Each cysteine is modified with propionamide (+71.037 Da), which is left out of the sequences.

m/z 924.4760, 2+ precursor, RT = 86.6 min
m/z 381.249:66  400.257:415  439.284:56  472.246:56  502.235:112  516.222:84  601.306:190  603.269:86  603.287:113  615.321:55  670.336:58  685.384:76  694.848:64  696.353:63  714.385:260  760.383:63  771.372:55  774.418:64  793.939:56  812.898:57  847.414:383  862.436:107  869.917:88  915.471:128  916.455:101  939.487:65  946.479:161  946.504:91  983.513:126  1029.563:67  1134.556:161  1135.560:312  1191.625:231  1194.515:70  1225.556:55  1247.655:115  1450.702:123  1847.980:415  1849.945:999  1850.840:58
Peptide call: VLMEQLTSVSEELDVR (fairly high)
Formula: C78H134N20O29S; Error: +1.5 ppm; Matched intensity: 30%; Bonds covered: 5 of 15; Protein: Unconventional myosin-Va (MYO5A, Q9Y4I1); Residues: 1247-1262; Taxon: Homo sapiens; Neutral mass: 1846.937 Da; Stretches of unproven order: V1-Q5, T7-S8, E11-R16
Labelled peaks: 502.235 = int LMEQ, 601.306 = b5, 615.321 = y11-H2O 2+, 714.385 = b6, 760.383 = y6, 847.414 = y7, 915.471 = precursor-H2O 2+, 946.479 = y8, 983.513 = b9-H2O, 1134.556 = y10, 1247.655 = y11

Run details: The material is from Homo sapiens. Recorded for this sample: material: cerebral cortex; clinical group: Alzheimer disease; extract: sarkosyl-insoluble fraction. Peptides were generated by digestion with trypsin. Instrument used: timsTOF Pro.